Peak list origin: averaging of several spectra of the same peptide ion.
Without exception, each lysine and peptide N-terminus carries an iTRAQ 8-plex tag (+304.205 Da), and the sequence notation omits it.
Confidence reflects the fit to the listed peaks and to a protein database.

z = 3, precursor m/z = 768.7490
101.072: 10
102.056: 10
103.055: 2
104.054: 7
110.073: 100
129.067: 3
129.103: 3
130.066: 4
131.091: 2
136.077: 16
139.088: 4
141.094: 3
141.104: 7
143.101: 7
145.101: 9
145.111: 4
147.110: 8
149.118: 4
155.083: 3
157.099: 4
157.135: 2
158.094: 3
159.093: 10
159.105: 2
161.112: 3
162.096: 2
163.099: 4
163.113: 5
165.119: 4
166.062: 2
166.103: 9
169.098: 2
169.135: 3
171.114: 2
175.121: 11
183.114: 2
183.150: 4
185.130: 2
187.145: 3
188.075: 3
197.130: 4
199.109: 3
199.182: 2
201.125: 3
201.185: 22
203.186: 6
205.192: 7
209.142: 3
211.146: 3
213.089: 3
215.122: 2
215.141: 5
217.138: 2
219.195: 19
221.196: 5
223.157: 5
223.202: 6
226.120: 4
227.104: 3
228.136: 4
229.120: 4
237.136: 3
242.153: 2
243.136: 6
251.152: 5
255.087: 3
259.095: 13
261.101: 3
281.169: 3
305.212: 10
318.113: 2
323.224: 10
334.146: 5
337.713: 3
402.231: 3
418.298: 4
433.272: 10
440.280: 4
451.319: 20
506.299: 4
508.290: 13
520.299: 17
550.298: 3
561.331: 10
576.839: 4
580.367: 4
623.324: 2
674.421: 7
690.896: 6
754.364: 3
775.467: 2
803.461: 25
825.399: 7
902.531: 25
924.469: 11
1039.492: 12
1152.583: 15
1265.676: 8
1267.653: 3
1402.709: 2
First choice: QQLEVHLLDVAMDLYGR
Estimated probability: 99%
Modified residues: only the fixed ones
Elemental formula: C95[13C]7H166N27[15N]O30S
Explained intensity: 55%
Backbone bonds with an ion: 14 of 16
From protein: Bifunctional riboflavin kinase/FMN adenylyltransferase (ribF, P0AG40)
Stretches of unproven order: L14-G16
Peak annotations: 175.121 -> y1; 508.290 -> y4; 623.324 -> y5; 754.364 -> y6; 825.399 -> y7; 924.469 -> y8; 1039.492 -> y9; 1152.583 -> y10; 1265.676 -> y11; 1402.709 -> y12; 433.272 -> b1; 561.331 -> b2; 674.421 -> b3; 803.461 -> b4; 902.531 -> b5; 520.299 -> b6^2; 576.839 -> b7^2; 690.896 -> b9^2; 158.094 -> y1-NH3; 775.467 -> a4; 171.114 -> int. VA; 201.125 -> int. EV-CO; 209.142 -> int. VH-CO; 215.141 -> int. LE-CO; 223.157 -> int. HL-CO; 229.120 -> int. EV; 237.136 -> int. VH; 242.153 -> int. QL; 243.136 -> int. LE; 251.152 -> int. HL; 318.113 -> int. AMD; 101.072 -> Imm-Q; 102.056 -> Imm-E; 104.054 -> Imm-M; 110.073 -> Imm-H; 136.077 -> Imm-Y; 305.212 -> cleaved tag

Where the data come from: The sample originates from Escherichia coli. Fragment ions were generated by HCD.